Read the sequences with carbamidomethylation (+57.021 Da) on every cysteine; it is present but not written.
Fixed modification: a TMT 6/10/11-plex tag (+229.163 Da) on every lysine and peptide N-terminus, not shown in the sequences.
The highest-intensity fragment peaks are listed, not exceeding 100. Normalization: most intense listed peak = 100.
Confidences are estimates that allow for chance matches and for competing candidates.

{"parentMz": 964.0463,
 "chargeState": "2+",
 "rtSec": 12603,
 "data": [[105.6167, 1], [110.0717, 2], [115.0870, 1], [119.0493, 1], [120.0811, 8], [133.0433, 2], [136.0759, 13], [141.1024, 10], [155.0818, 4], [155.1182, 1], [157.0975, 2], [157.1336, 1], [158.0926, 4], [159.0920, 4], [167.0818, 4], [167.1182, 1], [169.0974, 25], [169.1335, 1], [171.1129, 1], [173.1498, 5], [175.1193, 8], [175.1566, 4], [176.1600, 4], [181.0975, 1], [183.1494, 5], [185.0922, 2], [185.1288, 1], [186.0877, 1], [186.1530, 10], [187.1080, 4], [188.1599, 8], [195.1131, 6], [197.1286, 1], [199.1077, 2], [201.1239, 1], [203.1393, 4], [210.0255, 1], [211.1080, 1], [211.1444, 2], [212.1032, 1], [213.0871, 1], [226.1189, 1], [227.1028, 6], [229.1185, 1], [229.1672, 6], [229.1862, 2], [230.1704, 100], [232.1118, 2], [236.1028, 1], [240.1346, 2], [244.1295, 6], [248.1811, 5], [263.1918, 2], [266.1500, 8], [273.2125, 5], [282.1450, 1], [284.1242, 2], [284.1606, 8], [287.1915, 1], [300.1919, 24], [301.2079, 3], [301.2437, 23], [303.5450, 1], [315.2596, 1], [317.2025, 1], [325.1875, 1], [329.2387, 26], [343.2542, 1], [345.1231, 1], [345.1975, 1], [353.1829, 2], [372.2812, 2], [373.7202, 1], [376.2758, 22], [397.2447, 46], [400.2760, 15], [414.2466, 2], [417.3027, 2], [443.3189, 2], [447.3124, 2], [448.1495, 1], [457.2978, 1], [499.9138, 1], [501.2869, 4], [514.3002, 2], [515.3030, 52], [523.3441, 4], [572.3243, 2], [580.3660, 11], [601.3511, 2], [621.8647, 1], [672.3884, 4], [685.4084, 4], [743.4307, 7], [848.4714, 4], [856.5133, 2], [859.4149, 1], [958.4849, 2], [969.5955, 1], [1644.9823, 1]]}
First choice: VADPSCVLLYGFK
Est. probability: 0.99
Alternative assignments: none in contention
Calculated monoisotopic mass: 1926.0691 Da; Mass error: +4.7 ppm; Intensity explained: 49%; Backbone bonds with an ion: 10 of 12; Observed mass: 1926.078 Da; Order taken from the database: P4-C6
Ion assignments: 120.0811 [imm. F], 133.0433 [imm. C(cam)], 136.0759 [imm. Y], 230.1704 [cleaved tag], 284.1242 [internal ADP], 301.2437 [a1], 329.2387 [b1], 345.1231 [internal PSC], 372.2812 [a2], 376.2758 [y1], 400.2760 [b2], 515.3030 [b3], 523.3441 [y2], 580.3660 [y3], 743.4307 [y4], 856.5133 [y5], 859.4149 [b6], 958.4849 [b7], 969.5955 [y6]

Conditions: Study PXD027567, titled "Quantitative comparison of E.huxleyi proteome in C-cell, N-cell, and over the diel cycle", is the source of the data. The specimen is from Emiliania huxleyi. Digest: trypsin. Fragmentation by HCD; spectra measured on Q Exactive HF.